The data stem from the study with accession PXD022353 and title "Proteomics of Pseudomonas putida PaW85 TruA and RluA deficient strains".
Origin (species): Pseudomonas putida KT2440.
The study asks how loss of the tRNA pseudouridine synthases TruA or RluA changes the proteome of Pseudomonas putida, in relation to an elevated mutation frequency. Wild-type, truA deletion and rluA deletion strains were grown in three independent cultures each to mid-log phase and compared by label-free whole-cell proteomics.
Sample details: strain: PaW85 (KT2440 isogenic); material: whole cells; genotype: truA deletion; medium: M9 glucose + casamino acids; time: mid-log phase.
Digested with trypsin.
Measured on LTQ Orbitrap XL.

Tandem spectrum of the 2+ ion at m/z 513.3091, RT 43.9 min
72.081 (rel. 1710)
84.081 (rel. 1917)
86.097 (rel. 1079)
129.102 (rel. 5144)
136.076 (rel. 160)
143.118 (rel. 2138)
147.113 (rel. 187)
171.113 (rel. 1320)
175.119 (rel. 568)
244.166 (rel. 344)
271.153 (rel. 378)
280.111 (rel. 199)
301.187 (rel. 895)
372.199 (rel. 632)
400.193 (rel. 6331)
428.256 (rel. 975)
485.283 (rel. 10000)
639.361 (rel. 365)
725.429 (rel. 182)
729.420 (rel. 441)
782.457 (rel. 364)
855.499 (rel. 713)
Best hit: AVVLRGEGPK, 90%
Calculated monoisotopic mass: 1024.6029 Da | Error: +0.7 ppm | Matched intensity: 65% | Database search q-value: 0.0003 | Source protein: 3-hydroxyisobutyryl-CoA hydrolase (PP_3491, Q88H70) | Position in protein: 59-68 | Protein's organism: Pseudomonas putida | Neutral mass: 1024.604 Da | Order not shown by the fragments: A1-V2, V3-E7
Peak labels: 72.081 [imm. V], 84.081 [imm. K-NH3], 86.097 [imm. L/I], 129.102 [y1-H2O], 143.118 [a2], 147.113 [y1], 171.113 [b2], 244.166 [y2], 301.187 [y3], 400.193 [int RGEG], 428.256 [y8++], 725.429 [b7], 782.457 [b8], 855.499 [y8]